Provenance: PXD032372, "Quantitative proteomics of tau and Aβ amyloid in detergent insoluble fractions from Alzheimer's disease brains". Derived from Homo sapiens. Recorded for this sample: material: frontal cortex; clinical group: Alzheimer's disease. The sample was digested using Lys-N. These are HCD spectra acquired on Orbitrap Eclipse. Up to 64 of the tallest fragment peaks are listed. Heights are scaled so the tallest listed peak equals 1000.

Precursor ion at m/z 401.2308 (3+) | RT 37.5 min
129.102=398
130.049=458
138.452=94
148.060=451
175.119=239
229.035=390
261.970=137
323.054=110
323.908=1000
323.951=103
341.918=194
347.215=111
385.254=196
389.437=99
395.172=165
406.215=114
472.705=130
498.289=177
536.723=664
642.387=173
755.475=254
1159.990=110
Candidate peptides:
#1 KKATVNLLGEE	90%
Formula: C52H92N14O18 | Precursor error: -0.7 ppm | Matched intensity: 30% | Bond coverage: 4 of 10 | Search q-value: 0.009 | Order not shown by the fragments: A3-N6, L8-E10
Annotation: 130.049 [y1-H2O]; 148.060 [y1]; 129.102 [b2++]; 755.475 [b7]; 642.387 [b6]